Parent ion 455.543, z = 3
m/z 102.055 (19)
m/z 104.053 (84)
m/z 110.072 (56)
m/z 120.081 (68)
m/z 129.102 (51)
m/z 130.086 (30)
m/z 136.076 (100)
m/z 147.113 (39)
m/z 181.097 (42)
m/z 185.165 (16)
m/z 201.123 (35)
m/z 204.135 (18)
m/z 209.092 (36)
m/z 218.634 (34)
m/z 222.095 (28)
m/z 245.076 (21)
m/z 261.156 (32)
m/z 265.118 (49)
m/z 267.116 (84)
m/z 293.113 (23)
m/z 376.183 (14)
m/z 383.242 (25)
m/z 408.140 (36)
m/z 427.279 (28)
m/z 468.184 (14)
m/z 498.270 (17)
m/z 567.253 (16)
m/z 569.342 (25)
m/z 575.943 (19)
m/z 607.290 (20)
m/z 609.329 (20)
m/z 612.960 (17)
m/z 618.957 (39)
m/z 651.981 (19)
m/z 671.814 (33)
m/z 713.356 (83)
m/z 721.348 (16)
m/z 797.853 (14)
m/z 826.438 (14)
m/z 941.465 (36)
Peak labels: {"y1 +K": 147.113, "y3 +HV": 383.242, "y4 +D": 498.270, "y6 +SQ": 713.356, "y7 +I": 826.438, "y8 +D": 941.465, "y1-H2O": 129.102, "y1-NH3": 130.086, "a2": 267.116, "int. IS": 201.123, "int. ED": 245.076, "int. YE-CO": 265.118, "int. YE": 293.113, "int. YED": 408.140, "int. SQDH": 468.184, "imm(E)": 102.055, "imm(M)": 104.053, "imm(H)": 110.072, "imm(Y)": 136.076}
Potential peptides:
#1 MYEDISQDHVK - 0.99
Modifications: none; Molecular formula: C58H89N15O21S; Theoretical neutral mass: 1363.6078 Da; Bonds covered: 6 of 10; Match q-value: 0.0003; Source protein: Ubiquitin-like-conjugating enzyme ATG3 (Atg3, Q9CPX6); Location: 232-242; Organism: Mus musculus; Cleavage: one end was not made by the enzyme

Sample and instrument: The sample material stems from Mus musculus. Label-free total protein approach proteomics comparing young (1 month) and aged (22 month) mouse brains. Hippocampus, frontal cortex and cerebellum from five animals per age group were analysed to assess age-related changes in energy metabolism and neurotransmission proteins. Sample details: strain: C57BL/10J; extract: SDS lysate, MED FASP LysC and trypsin digest. Enzyme used for proteolysis: trypsin. The peptide ions were fragmented by HCD; the mass spectrometer was Q Exactive HF.